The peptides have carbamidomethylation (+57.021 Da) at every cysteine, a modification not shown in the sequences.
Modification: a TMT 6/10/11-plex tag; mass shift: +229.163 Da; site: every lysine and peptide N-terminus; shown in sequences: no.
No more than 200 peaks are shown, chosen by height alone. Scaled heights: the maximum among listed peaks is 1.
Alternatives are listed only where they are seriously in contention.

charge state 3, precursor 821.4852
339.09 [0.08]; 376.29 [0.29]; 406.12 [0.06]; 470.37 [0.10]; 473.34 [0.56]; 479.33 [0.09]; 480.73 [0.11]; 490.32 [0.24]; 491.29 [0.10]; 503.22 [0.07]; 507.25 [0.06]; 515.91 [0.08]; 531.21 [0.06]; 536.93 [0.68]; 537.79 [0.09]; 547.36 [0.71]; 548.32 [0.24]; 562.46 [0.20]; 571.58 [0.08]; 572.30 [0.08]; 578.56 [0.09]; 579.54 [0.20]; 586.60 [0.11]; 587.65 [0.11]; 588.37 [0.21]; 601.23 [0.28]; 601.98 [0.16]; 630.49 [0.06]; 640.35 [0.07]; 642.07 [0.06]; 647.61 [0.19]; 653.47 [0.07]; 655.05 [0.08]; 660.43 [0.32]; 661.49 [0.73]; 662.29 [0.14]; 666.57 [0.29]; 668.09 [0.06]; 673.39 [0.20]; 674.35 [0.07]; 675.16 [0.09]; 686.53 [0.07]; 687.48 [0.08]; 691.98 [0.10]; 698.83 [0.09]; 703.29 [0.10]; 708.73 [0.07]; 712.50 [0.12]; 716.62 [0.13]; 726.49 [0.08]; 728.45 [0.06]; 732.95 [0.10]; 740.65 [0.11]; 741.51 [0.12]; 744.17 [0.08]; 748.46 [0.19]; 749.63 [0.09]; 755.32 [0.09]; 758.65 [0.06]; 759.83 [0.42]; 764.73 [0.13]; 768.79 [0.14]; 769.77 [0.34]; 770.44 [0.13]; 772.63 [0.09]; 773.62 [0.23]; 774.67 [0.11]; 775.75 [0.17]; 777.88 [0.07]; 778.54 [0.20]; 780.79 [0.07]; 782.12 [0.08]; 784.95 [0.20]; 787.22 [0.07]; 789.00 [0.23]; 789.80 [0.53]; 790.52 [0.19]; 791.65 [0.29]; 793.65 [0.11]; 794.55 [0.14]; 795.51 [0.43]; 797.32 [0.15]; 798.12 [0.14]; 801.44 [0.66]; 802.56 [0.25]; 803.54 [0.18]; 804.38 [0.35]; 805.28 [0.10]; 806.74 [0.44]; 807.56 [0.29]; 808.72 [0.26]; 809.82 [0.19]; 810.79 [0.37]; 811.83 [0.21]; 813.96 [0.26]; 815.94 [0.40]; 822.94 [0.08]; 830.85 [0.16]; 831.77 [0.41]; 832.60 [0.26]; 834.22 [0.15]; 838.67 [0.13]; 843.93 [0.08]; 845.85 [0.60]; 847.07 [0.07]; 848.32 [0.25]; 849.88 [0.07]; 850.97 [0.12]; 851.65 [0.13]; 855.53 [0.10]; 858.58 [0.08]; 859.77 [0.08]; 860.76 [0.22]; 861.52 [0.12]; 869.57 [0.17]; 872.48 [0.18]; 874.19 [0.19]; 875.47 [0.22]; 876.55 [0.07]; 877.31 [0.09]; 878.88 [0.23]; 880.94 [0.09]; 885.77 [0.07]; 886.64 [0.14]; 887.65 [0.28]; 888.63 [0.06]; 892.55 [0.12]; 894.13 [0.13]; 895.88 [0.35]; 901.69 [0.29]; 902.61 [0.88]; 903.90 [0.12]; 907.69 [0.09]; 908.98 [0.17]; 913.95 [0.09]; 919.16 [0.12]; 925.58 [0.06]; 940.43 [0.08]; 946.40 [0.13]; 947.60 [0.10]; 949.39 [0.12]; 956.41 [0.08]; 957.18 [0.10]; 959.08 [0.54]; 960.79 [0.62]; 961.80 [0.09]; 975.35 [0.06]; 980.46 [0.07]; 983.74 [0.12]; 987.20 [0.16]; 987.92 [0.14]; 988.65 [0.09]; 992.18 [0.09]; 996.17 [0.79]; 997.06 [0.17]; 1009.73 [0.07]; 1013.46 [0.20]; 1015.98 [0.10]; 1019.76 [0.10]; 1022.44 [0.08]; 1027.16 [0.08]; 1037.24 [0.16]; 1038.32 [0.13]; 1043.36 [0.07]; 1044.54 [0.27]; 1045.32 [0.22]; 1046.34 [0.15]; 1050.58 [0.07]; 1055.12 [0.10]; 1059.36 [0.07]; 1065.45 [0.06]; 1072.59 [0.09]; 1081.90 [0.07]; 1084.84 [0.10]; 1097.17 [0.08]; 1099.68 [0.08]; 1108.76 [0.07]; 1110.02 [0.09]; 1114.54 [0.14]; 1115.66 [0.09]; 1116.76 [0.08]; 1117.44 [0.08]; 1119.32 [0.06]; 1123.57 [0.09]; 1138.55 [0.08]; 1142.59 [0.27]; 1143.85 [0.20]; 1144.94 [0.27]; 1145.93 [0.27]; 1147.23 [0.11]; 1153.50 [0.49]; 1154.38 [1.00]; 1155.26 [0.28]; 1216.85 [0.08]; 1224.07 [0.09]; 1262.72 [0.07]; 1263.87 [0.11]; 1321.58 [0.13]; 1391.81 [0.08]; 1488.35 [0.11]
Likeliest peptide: VKDRDEFPMILIGNK, probability 0.99
Modifications: only the fixed ones | Chemical formula: C103[13C]12H191N24[15N]3O29S | Theoretical neutral mass: 2461.4335 Da | Explained intensity: 16% | Backbone bonds with an ion: 10 of 14 | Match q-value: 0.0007 | From protein: Ras-related protein R-Ras2 (RRAS2, P62070) | Location: 114-128
Assignments: y1 at 376.29; y2 at 490.32; y2 13C at 491.29; b5++ at 536.93; y3 at 547.36; y3 13C at 548.32; y4 at 660.43; b7++ at 675.16; b2 at 686.53; y5 or a3 at 773.62; b9++ at 789.00; b3 at 801.44; b3 13C at 802.56; y12++ at 831.77; b10++ at 845.85; y6 at 886.64; b13++ at 987.20; b5 at 1072.59; y8 at 1114.54; y8 13C at 1115.66

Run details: Organism of origin: Homo sapiens. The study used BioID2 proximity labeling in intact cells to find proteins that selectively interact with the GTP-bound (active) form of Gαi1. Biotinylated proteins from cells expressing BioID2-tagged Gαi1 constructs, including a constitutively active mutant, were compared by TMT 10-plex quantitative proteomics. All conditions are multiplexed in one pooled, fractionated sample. Digestion: trypsin. Tandem mass spectra were obtained on Orbitrap Fusion by means of CID fragmentation. The fragment scans are low resolution (about ±0.5 m/z).